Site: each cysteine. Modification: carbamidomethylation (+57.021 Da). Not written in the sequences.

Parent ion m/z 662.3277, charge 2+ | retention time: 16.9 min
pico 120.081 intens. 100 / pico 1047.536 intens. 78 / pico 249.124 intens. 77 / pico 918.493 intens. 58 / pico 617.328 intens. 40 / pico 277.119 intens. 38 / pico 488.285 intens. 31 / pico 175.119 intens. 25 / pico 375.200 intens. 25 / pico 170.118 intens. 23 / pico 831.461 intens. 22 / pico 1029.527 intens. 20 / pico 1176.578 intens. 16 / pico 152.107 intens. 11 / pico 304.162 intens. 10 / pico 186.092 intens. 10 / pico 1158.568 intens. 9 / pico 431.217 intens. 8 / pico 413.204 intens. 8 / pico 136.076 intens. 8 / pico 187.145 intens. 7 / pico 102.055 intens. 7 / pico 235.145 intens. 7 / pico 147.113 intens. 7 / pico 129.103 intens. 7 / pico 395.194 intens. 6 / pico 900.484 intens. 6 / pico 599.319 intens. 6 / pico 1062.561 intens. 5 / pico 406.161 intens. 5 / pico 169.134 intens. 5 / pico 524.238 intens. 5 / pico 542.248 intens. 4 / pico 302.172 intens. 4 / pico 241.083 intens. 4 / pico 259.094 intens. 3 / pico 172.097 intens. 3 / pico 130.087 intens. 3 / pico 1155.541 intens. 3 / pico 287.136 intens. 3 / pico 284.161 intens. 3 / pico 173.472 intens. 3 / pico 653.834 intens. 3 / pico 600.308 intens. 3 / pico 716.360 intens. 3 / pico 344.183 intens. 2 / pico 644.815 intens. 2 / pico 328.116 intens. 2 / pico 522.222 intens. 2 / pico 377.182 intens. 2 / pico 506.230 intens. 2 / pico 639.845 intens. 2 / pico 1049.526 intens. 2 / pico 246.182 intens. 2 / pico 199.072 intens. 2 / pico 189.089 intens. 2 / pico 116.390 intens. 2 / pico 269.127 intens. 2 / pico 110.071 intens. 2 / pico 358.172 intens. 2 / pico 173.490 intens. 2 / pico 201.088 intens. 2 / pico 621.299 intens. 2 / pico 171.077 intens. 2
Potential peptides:
#1 FEESK(+86.04)ELAER: 90%
Modified residues: hydroxyisobutyrylation on K5; Chemical formula: C57H90N14O22; Calculated monoisotopic mass: 1322.6354 Da; Error: +4.1 ppm; Matched intensity: 79%; Protein match: Endophilin-A3 (Sh3gl3, Q62421); Species: Mus musculus; Observed mass: 1322.641 Da; Order not fixed by the main ion series: none
Annotation: 102.055 is imm E | 120.081 is imm F | 175.119 is y(1) | 201.088 is internal AE | 241.083 is internal EE-H2O | 249.124 is a(2) | 259.094 is internal EE | 277.119 is b(2) | 284.161 is internal SK(+86.04)-H2O | 287.136 is y(2)-NH3 | 302.172 is internal SK(+86.04) | 304.162 is y(2) | 344.183 is internal K(+86.04)E | 358.172 is y(3)-NH3 | 375.200 is y(3) | 406.161 is b(3) | 413.204 is internal ESK(+86.04)-H2O | 431.217 is internal ESK(+86.04) | 488.285 is y(4) | 599.319 is y(5)-H2O | 617.328 is y(5) | 831.461 is y(6) | 900.484 is y(7)-H2O | 918.493 is y(7) | 1029.527 is y(8)-H2O | 1047.536 is y(8) | 1158.568 is y(9)-H2O | 1176.578 is y(9)

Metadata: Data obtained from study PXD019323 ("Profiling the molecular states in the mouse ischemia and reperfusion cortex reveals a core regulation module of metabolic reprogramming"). Sample source (organism): Mus musculus. The proteins had been digested by trypsin. The instrument in this experiment was Q Exactive Plus; ions were fragmented by HCD.